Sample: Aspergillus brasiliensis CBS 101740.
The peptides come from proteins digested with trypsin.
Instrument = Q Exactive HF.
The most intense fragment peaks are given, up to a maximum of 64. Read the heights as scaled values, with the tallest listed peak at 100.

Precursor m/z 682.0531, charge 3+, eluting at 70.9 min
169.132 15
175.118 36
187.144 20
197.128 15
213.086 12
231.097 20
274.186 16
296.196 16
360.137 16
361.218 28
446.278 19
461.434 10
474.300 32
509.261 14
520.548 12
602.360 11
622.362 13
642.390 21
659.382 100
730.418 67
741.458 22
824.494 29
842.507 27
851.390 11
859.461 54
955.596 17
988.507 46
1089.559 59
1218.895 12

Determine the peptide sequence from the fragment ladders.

Converting the precursor at m/z 682.0531 (3+) to neutral mass gives 2043.137 Da.

y series, C-terminal residue first, counted from water plus a proton (19.018):
y1 175.118: +156.100 = R
y2 274.186: +99.068 = V
y3 361.218: +87.032 = S
y4 474.300: +113.082 = L/I
y5 602.360: +128.060 = Q
y6 659.382: +57.022 = G
y7 730.418: +71.036 = A
y8 859.461: +129.043 = E
y9 988.507: +129.046 = E
y10 1089.559: +101.052 = T
Delta mass, final y ion to intact peptide (MH+): 954.59 = residues not identified by this step

b-ion ladder, read starting at the N-terminus, from a single proton (1.007):
b 446.278: +445.271 = residues not identified by this step
b 642.390: +196.112 = possibly P + V
b 741.458: +99.068 = V
b 842.507: +101.049 = T
b 955.596: +113.089 = L/I

Combined: [445.271][196.112]VTLTEEAGQLSVR. These steps give only the mass of each gap. Read L as L or I.

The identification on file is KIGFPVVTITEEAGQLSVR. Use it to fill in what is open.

The gap of 445.271 is KIGF, calculated 445.269.
The gap of 196.112 is PV, calculated 196.121.
Total: 2043.136 Da calculated, 2043.137 Da from the precursor.

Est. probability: 99%
Marked peaks: int(PV-CO) 169.13, y1+ 175.12, int(PV) 197.13, int(TE-H2O) 213.09, int(TE) 231.10, y2+ 274.19, int(PVV) 296.20, int(TEE) 360.14, y3+ 361.22, b4+ 446.28, y4+ 474.30, y5+ 602.36, b6+ 642.39, y6+ 659.38, y7+ 730.42, b7+ 741.46, b8-H2O+ 824.49, b8+ 842.51, y8+ 859.46, b9+ 955.60, y9+ 988.51, y10+ 1089.56